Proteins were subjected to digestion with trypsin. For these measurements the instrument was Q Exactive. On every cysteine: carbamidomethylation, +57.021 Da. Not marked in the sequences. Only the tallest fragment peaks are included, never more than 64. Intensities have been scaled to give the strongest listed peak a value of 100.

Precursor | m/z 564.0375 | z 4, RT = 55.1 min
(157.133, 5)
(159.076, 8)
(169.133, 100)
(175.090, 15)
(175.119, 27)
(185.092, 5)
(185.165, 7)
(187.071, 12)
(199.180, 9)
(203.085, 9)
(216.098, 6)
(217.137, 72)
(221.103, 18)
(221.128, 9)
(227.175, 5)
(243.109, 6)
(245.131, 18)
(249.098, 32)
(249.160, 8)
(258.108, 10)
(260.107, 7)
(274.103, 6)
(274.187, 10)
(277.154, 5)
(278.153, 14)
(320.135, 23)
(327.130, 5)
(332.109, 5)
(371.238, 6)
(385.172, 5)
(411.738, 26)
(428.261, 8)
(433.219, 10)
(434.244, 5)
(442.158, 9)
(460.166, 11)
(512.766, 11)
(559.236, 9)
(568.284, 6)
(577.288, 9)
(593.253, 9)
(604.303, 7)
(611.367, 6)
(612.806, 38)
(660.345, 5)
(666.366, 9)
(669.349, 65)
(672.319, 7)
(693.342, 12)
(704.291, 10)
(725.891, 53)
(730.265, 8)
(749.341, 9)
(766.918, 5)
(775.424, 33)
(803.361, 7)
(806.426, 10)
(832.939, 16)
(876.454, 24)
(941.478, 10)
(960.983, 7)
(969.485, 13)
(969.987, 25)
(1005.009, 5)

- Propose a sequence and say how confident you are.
  IMAGESDVIIAESDRHTGPVR (very strong, 99%)

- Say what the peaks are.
  y1 (175.12), y2 (274.19), y3 (371.24), y4 (428.26), y6 (666.37), y7++ (411.74), y9++ (512.77), y10++ (577.29), y11++ (612.81), y12++ (669.35), y13++ (725.89), y14++ (775.42), y15++ (832.94), y16++ (876.45), y18++ (969.49), y19++ (1005.01), b2 (245.13), b7 (704.29), b8 (803.36), y10-H2O++ (568.28), y12-H2O++ (660.35), y14-NH3++ (766.92), a2 (217.14), int. TG (159.08), int. MA-CO (175.09), int. GE (187.07), int. II-CO (199.18), int. MA (203.09), int. II (227.18), int. AGE (258.11), int. MAG (260.11), int. GES (274.10), int. ESD (332.11), y18++ 13C (969.99)